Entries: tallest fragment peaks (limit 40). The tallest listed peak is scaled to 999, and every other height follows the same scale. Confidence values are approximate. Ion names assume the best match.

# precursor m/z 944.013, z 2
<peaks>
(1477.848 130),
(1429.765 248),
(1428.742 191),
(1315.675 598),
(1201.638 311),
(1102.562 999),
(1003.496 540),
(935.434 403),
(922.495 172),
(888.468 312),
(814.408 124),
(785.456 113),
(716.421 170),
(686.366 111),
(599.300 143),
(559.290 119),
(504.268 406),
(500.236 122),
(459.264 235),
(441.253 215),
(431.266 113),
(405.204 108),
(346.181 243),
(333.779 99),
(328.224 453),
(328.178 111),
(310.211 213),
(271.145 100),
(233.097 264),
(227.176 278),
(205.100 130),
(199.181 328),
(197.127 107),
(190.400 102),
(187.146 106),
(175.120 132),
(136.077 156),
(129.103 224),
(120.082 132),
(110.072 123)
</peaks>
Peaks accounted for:
405.204 y3
504.268 y4
716.421 y6
888.468 y8
1003.496 y9
1102.562 y10
1201.638 y11
1315.675 y12
227.176 b2
328.224 b3
459.264 b4
785.456 b7
129.103 y1-H2O
310.211 b3-H2O
441.253 b4-H2O
199.181 a2
431.266 a4
205.100 int(TM-CO)
233.097 int(TM)
346.181 int(ITM)
ID: LITMLNVVDGDLVVEEK - secure, 99%
PTMs: none
Calculated monoisotopic mass: 1886.0071 Da
Explained intensity: 68%
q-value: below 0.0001
Protein match: Metal dependent phosphohydrolase (Celly_2970, F0RCQ5)
Taxon: Cellulophaga lytica
Neutral mass: 1886.011 Da
Residues the ladder does not order: G10-D11, L12-V13, E15-K17

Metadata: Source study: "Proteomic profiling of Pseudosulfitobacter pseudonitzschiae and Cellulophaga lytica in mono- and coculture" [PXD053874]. Organisms in this study: Cellulophaga lytica and Pseudosulfitobacter pseudonitzschiae. For digestion, trypsin was used. Instrument = Orbitrap Exploris 480; fragmentation = HCD.